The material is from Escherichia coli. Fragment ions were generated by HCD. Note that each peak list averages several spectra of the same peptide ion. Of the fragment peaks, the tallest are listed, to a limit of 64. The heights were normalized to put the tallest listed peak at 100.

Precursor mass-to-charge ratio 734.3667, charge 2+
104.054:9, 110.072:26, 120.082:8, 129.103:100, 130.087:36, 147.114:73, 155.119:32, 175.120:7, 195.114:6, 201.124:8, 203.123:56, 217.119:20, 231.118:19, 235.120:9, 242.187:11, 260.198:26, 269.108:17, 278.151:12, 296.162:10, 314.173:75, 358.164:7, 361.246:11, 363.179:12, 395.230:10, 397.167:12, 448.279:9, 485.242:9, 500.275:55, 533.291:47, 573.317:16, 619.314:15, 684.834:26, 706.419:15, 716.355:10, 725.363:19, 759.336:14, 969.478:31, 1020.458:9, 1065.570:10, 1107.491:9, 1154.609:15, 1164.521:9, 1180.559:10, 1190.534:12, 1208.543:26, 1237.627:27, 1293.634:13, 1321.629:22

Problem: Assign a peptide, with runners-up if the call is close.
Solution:
1) VMGDGERQFSTLK - firm, 99%

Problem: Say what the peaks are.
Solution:
ion	m/z
y1	147.114
y2	260.198
y3	361.246
y4	448.279
y9	1065.570
y9++	533.291
y11	1237.627
y11++	619.314
y12++	684.834
b2	231.118
b9	1020.458
b10	1107.491
b11	1208.543
b12	1321.629
y1-H2O	129.103
y1-NH3	130.087
y2-H2O	242.187
b11-H2O	1190.534
a2	203.123
a11	1180.559
a12	1293.634
parent-H2O++	725.363
imm M	104.054
imm F	120.082